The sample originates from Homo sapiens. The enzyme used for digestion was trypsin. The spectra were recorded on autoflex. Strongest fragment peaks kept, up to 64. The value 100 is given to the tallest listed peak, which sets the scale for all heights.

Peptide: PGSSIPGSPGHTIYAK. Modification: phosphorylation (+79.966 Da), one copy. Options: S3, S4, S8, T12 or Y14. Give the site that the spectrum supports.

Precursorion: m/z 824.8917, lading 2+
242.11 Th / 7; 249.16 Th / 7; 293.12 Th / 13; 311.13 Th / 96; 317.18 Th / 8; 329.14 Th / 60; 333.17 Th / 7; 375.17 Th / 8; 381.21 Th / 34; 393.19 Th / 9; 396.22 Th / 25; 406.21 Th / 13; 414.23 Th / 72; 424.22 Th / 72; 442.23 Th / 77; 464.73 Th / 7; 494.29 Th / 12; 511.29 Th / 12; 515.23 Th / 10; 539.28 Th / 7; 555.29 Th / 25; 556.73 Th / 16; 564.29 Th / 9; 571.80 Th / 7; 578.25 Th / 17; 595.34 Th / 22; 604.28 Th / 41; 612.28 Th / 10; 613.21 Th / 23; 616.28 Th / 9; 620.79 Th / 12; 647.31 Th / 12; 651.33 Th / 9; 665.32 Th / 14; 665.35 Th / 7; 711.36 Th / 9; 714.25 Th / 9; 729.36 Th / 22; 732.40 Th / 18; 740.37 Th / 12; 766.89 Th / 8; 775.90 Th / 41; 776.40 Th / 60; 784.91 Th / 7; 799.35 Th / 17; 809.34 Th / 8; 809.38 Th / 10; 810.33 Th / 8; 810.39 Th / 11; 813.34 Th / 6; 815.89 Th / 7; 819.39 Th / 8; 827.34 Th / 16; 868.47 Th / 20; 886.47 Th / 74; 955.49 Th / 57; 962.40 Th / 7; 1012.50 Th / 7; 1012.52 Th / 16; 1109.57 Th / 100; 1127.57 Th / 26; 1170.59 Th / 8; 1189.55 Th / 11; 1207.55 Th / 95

S8 carries the modification: PGSSIPGS(+79.97)PGHTIYAK. b4 at 329.14, b5 at 442.23 and y11 at 1207.55 can be matched with the modification on S8, but not with it on S4. Evidence: y5 at 595.34, y6 at 732.40 and y8 at 886.47. Fits S8. Does not fit T12. When tested against b4 at 329.14, b5 at 442.23 and y11 at 1207.55, the placement at S8 holds and the placement at S3 does not.

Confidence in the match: 99%
Peak assignments:
  311.13 b4-H2O
  329.14 b4
  381.21 y3
  393.19 int. PGHT
  414.23 a5
  424.22 b5-H2O
  442.23 b5
  494.29 y4
  511.29 a6
  539.28 b6
  555.29 y11-H3PO4²⁺
  578.25 b12²⁺
  595.34 y5
  604.28 y11²⁺
  613.21 int. PGS(+79.97)PGH
  665.32 b8-H3PO4
  732.40 y6
  775.90 precursor-H3PO4²⁺
  776.40 precursor-H3PO4²⁺ M+1
  815.89 precursor-H2O²⁺
  819.39 b10-H3PO4
  868.47 y8-H2O
  886.47 y8
  955.49 y9-H3PO4
  1012.52 y10-H3PO4
  1109.57 y11-H3PO4
  1170.59 b13-H3PO4
  1189.55 y11-H2O
  1207.55 y11